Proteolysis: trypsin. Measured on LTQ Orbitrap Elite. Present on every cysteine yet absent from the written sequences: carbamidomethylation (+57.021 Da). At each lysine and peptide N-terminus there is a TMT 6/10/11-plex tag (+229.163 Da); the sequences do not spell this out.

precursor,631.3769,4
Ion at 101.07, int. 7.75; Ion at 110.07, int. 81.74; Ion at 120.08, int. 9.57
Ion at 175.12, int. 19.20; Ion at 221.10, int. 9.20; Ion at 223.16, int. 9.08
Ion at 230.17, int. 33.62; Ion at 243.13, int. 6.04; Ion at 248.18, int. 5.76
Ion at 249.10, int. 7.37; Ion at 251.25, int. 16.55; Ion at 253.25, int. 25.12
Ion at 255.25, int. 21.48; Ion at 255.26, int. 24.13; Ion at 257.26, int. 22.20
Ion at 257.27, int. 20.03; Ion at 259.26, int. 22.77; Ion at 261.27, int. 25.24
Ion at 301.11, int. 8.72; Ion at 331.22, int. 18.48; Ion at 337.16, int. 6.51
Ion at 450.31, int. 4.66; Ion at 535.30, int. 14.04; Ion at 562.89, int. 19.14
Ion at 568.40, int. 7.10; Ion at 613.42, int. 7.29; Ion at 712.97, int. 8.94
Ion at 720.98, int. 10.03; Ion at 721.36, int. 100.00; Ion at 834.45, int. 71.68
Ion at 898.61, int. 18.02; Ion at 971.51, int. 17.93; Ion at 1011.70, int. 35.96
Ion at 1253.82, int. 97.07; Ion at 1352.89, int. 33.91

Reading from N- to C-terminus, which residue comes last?
Arginine, R.

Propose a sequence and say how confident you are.
TPKLILEVAQHLGENFVR
Posterior probability: 0.99
Other candidates: none in contention

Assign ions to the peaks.
721.36 -> y6, 1253.82 -> b7, 110.07 -> immonium H, 834.45 -> y7, 1011.70 -> b5, 1352.89 -> b8, 230.17 -> intact tag, 175.12 -> y1, 562.89 -> b6^2+, 331.22 -> b1, 898.61 -> b4, 971.51 -> y8, 535.30 -> y4, 120.08 -> immonium F, 301.11 -> GEN internal, 101.07 -> immonium Q, 568.40 -> PKL internal, 337.16 -> AQH internal, 243.13 -> LE internal

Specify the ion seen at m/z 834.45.
That peak, m/z 834.45, is y7: the last 7 residues (LGENFVR), charge 1+.

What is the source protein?
ATP synthase subunit beta (MGAL_10B034457, A0A8B6H7T7), residues 118 to 135.